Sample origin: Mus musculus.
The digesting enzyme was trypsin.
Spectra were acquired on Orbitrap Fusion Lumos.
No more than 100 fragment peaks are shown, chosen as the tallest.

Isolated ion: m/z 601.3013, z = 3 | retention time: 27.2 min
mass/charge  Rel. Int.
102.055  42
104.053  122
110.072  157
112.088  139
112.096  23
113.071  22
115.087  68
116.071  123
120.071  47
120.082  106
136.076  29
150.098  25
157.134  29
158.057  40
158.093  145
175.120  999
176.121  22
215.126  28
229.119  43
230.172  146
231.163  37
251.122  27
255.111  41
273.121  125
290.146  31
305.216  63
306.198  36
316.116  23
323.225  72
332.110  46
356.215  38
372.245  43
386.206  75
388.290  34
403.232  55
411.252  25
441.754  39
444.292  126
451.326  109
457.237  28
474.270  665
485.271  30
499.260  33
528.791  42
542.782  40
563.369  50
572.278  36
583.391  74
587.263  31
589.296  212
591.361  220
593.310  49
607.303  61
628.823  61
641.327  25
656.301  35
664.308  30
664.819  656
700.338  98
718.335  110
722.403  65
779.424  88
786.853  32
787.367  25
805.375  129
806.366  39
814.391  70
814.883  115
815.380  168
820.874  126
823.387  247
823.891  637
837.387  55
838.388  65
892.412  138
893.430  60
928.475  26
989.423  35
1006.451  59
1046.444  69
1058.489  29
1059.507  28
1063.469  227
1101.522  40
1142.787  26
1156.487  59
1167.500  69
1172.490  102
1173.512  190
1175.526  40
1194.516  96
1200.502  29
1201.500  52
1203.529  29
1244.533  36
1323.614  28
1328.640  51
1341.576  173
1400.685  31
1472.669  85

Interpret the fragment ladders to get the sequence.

A neutral mass of 1800.882 Da follows from the precursor at m/z 601.3013 with charge 3+.

y series, read from the C-terminus, beginning at water plus a proton (19.018):
y1 175.120: +156.102 = R
y2 290.146: +115.026 = D
y3 403.232: +113.086 = L/I
y4 474.270: +71.038 = A
y5 589.296: +115.026 = D
y6 718.335: +129.039 = E
y7 805.375: +87.040 = S
y8 892.412: +87.037 = S
y9 1006.451: +114.039 = N
y10 1063.469: +57.018 = G
y11 1194.516: +131.047 = M
y12 1341.576: +147.060 = F
Last y ion to whole peptide (MH+): 460.31 = R with the terminal +304.21

Spectrum assigned to (+304.21)-RFMGNSSEDALDR (calc. 1800.875 Da). Note that the steps do not separate L from I.

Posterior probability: 99%
Matched peaks: 175.120 = y1; 290.146 = y2; 403.232 = y3; 474.270 = y4; 589.296 = y5; 718.335 = y6; 805.375 = y7; 892.412 = y8; 1006.451 = y9; 1063.469 = y10; 1194.516 = y11; 1341.576 = y12; 231.163 = b1++; 499.260 = b6++; 542.782 = b7++; 607.303 = b8++; 1328.640 = b9; 664.819 = b9++; 700.338 = b10++; 814.391 = b12++; 158.093 = y1-NH3; 273.121 = y2-NH3; 386.206 = y3-NH3; 457.237 = y4-NH3; 572.278 = y5-NH3; 787.367 = y7-H2O; 989.423 = y9-NH3; 1046.444 = y10-NH3; 591.361 = b2-NH3; 722.403 = b3-NH3; 779.424 = b4-NH3; 656.301 = b9-NH3++; 229.119 = internal LD; 316.116 = internal EDA; 332.110 = internal SED; 102.055 = E immonium; 104.053 = M immonium; 112.088 = R-NH3 immonium; 120.082 = F immonium; 305.216 = intact tag; 176.121 = y1 M+1